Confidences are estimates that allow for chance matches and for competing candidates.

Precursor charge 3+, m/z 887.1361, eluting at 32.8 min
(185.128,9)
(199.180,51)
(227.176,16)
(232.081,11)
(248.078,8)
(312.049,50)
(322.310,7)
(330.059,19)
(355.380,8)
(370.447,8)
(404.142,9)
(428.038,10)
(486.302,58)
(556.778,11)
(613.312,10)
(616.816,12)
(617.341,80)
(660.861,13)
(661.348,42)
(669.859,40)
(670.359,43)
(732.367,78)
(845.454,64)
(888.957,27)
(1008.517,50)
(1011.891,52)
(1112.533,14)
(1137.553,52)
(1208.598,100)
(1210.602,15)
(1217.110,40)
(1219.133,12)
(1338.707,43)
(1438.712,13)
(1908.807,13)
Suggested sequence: LLSGNSNRPLSQAIAEYLDMPLTR (90%)
Modifications: none
Monoisotopic mass: 2658.3799 Da
Mass error: +2.5 ppm
Matched intensity: 72%
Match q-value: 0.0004
Protein match: Ribose-phosphate pyrophosphokinase (prs, B8GZV1)
Observed mass: 2658.386 Da
Stretches of unproven order: S3-A13, P21-R24
Ions assigned:
185.128	internal AI
199.180	a2
227.176	b2
486.302	y4
617.341	y5
660.861	b13-H2O 2+
661.348	y11 2+
669.859	b13 2+
670.359	b13 2+ M+1
732.367	y6
845.454	y7
1008.517	y8
1137.553	y9
1208.598	y10
1217.110	y22 2+
1338.707	b13

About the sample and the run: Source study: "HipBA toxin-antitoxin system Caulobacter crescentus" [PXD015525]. Sample origin: Caulobacter vibrioides NA1000. The study examines three hipBA toxin-antitoxin modules in Caulobacter crescentus and their role in antibiotic persistence and phosphorylation of aminoacyl-tRNA synthetases. These runs are an initial phosphoproteome of unstressed wild-type NA1000 in exponential growth, analysed as strong cation exchange fractions enriched for phosphopeptides. Experimental condition: strain: NA1000; material: cells; genotype: wild type; time: exponential phase; medium: PYE; extract: SCX fraction, IMAC phosphopeptide enrichment. Proteolysis: trypsin. Fragmentation by HCD; spectra measured on Q Exactive.